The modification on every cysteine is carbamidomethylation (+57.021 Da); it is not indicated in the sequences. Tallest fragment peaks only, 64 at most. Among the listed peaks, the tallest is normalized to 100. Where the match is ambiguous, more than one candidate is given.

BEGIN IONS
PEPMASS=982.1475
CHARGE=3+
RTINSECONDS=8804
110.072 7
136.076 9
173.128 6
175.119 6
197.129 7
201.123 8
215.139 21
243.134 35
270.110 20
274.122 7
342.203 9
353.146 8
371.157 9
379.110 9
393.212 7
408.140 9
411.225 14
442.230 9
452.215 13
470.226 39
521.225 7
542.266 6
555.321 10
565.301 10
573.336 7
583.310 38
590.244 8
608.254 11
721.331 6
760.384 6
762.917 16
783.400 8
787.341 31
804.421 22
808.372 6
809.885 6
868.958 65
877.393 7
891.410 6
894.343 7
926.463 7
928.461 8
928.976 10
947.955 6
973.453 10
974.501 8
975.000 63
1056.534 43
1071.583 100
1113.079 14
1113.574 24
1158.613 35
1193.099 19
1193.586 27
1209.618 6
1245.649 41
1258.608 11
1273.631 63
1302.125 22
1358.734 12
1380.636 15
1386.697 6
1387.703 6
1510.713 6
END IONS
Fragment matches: y13++ (762.917), y15++ +PD (868.958), y17++ +PD (975.000), y18++ +Y (1056.534), y19++ +I (1113.079), y20++ +C (1193.099), y21++ +M (1258.608), y22++ +S (1302.125), b2+ +EL (243.134), b3+ +V (342.203), y2-NH3+ (201.123), b4-H2O+ (411.225), b5-H2O+ (542.266), a2+ (215.139), SMC internal (379.110), immonium H (110.072), immonium Y (136.076), y19++ isotope (1113.574)
Leading candidate: ELVSMCIYPDPDQRPDIGYVHQIAK 0.90
PTMs: only the fixed ones; Calculated monoisotopic mass: 2943.4259 Da; Precursor mass error: -1.8 ppm; Share of listed intensity explained: 36%; Bonds covered: 9 of 24; Residues the ladder does not order: E1-L2, P9-D10, P11-D12, Q13-K25

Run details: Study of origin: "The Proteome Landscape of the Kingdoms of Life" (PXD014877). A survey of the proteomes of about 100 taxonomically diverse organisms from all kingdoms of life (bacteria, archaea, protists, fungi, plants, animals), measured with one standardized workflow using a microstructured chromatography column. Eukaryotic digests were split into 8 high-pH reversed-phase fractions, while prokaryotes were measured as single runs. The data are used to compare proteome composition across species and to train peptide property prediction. Experimental condition: organism: Gallus gallus; fraction: high-pH fraction 7. Enzyme: trypsin. For these measurements the instrument was Q Exactive and fragmentation was done by HCD.